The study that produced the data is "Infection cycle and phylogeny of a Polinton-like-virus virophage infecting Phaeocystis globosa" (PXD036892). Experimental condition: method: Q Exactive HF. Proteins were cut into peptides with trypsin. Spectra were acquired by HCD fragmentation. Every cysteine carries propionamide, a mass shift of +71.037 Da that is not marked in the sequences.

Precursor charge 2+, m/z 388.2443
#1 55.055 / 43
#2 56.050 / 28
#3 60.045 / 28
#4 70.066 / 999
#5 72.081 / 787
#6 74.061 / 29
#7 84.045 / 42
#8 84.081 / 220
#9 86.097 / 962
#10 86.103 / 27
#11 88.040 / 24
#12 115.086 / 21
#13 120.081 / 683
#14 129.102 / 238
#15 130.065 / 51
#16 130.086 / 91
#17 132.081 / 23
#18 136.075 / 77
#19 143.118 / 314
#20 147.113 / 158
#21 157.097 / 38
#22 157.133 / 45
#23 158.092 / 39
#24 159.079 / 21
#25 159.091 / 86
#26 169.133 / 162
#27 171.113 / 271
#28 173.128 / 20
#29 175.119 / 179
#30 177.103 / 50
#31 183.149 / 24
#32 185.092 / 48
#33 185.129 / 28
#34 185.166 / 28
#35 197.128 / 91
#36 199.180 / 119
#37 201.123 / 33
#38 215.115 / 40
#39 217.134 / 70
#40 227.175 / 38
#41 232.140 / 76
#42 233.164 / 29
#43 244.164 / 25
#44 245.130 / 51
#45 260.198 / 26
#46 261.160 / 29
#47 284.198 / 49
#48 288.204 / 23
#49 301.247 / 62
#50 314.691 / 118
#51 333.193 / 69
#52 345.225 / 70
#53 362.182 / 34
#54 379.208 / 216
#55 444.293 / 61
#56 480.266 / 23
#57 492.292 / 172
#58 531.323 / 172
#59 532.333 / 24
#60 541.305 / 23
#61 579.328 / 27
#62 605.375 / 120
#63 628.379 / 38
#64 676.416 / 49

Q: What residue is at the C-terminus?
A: Arginine, symbol R.

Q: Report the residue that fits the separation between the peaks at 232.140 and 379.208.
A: A gap of 147.068 fits phenylalanine (F), residue mass 147.068.

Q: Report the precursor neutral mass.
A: Taking the proton mass 1.00728 off the m/z and then multiplying by 2 gives 774.474 Da.

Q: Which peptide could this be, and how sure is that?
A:
* VALLFGR, 99%

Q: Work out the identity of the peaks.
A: 175.119 = y1 | 232.140 = y2 | 379.208 = y3 | 492.292 = y4 | 605.375 = y5 | 676.416 = y6 | 171.113 = b2 | 284.198 = b3 | 158.092 = y1-NH3 | 215.115 = y2-NH3 | 362.182 = y3-NH3 | 143.118 = a2 | 157.133 = internal AL-CO | 185.129 = internal AL | 199.180 = internal LL-CO | 227.175 = internal LL | 233.164 = internal LF-CO | 261.160 = internal LF | 72.081 = Imm-V | 86.097 = Imm-L/I | 120.081 = Imm-F

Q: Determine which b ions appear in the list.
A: b2 and b3.

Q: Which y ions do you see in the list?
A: y1, y2, y3, y4, y5 and y6.

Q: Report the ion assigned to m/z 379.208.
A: At m/z 379.208: y3, corresponding to the last 3 residues (FGR), charge 1+.

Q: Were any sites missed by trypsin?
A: It has none.